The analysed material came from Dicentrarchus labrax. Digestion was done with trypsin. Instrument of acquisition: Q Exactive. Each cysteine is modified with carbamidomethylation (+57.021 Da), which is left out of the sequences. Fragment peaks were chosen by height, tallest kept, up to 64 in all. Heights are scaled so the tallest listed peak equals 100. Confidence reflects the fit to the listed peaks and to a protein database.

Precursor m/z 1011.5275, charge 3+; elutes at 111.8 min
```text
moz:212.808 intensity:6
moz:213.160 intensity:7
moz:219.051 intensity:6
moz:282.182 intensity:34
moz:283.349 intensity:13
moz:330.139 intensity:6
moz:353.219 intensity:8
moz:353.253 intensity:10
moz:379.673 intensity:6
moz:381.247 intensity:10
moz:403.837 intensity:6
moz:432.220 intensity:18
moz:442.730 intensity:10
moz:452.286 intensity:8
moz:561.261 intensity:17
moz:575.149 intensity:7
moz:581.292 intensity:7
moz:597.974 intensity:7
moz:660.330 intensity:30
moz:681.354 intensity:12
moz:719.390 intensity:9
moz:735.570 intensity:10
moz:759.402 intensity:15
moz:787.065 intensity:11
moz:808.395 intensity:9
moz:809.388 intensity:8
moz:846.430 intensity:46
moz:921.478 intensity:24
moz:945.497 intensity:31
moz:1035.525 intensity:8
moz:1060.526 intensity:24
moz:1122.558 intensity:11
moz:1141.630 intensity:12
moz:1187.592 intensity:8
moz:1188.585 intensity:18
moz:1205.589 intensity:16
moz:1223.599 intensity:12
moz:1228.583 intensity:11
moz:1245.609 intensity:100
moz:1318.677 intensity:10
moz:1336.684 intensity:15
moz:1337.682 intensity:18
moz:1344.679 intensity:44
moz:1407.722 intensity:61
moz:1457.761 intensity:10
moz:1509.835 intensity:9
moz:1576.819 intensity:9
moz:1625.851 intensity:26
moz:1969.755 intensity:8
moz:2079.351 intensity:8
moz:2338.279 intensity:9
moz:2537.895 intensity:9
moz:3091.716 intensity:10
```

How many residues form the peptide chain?
It has 29 residues.

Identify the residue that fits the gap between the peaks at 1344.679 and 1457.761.
It works out to 113.082, which fits leucine or isoleucine (L/I) (residue mass 113.084).

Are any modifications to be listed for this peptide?
Nope.

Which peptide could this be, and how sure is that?
GVSQAVEHINSTIAPALVGQDVSVVEQER [99%]

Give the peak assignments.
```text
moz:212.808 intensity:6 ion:?
moz:213.160 intensity:7 ion:int. LV
moz:219.051 intensity:6 ion:?
moz:282.182 intensity:34 ion:int. IAP
moz:283.349 intensity:13 ion:?
moz:330.139 intensity:6 ion:?
moz:353.219 intensity:8 ion:int. IAPA
moz:353.253 intensity:10 ion:?
moz:379.673 intensity:6 ion:?
moz:381.247 intensity:10 ion:int. PALV
moz:403.837 intensity:6 ion:?
moz:432.220 intensity:18 ion:y3
moz:442.730 intensity:10 ion:?
moz:452.286 intensity:8 ion:?
moz:561.261 intensity:17 ion:y4
moz:575.149 intensity:7 ion:?
moz:581.292 intensity:7 ion:?
moz:597.974 intensity:7 ion:?
moz:660.330 intensity:30 ion:y5
moz:681.354 intensity:12 ion:?
moz:719.390 intensity:9 ion:?
moz:735.570 intensity:10 ion:?
moz:759.402 intensity:15 ion:y6
moz:787.065 intensity:11 ion:?
moz:808.395 intensity:9 ion:b8
moz:809.388 intensity:8 ion:?
moz:846.430 intensity:46 ion:y7
moz:921.478 intensity:24 ion:b9
moz:945.497 intensity:31 ion:y8
moz:1035.525 intensity:8 ion:b10
moz:1060.526 intensity:24 ion:y9
moz:1122.558 intensity:11 ion:b11
moz:1141.630 intensity:12 ion:?
moz:1187.592 intensity:8 ion:?
moz:1188.585 intensity:18 ion:y10
moz:1205.589 intensity:16 ion:b12-H2O
moz:1223.599 intensity:12 ion:b12
moz:1228.583 intensity:11 ion:y11-NH3
moz:1245.609 intensity:100 ion:y11
moz:1318.677 intensity:10 ion:b13-H2O
moz:1336.684 intensity:15 ion:b13
moz:1337.682 intensity:18 ion:b13 isotope
moz:1344.679 intensity:44 ion:y12
moz:1407.722 intensity:61 ion:b14
moz:1457.761 intensity:10 ion:y13
moz:1509.835 intensity:9 ion:?
moz:1576.819 intensity:9 ion:?
moz:1625.851 intensity:26 ion:y15
moz:1969.755 intensity:8 ion:?
moz:2079.351 intensity:8 ion:?
moz:2338.279 intensity:9 ion:?
moz:2537.895 intensity:9 ion:?
moz:3091.716 intensity:10 ion:?
```

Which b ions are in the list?
b8, b9, b10, b11, b12, b13 and b14.

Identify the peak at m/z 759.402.
The peak at m/z 759.402 is the ion y6, which here means the last 6 residues (VVEQER), charge 1+.